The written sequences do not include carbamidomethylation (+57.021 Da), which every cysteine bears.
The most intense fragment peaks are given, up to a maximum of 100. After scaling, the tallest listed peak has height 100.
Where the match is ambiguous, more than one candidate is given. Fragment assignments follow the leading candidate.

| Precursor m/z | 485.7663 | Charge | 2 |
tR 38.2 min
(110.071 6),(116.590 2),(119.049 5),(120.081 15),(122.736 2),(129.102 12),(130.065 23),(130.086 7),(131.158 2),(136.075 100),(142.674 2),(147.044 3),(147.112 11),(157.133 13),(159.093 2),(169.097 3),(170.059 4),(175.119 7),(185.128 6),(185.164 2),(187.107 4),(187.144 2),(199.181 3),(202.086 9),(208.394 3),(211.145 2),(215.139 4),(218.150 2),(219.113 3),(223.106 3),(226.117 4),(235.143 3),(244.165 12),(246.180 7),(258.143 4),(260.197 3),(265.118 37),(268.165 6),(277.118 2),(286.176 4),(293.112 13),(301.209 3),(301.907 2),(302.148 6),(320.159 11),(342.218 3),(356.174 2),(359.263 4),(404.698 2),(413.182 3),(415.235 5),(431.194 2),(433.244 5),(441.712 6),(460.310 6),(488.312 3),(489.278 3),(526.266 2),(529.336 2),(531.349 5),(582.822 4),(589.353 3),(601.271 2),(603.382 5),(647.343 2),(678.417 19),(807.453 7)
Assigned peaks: 147.112 y1+ +K, 246.180 y2+ +V, 359.263 y3+ +L, 460.310 y4+ +T, 531.349 y5+ +A, 678.417 y6+ +F, 807.453 y7+ +E, 293.112 b2+ +YE, 129.102 y1-H2O+, 130.086 y1-NH3+, 265.118 a2+, 187.144 int(TL-CO), 215.139 int(TL), 219.113 int(FA), 268.165 int(ATL-H2O), 277.118 int(EF), 286.176 int(ATL), 302.148 int(FAT-H2O), 320.159 int(FAT), 433.244 int(FATL), 120.081 imm(F), 136.075 imm(Y)
Likeliest peptide: YEFATLVK
Confidence: confident, 99%
Alternative assignments: none found
PTMs: none
Precursor error: +0.9 ppm
Intensity explained: 61%
Stretches of unproven order: none

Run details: Proteins were cut into peptides with trypsin. These are HCD spectra acquired on Q Exactive.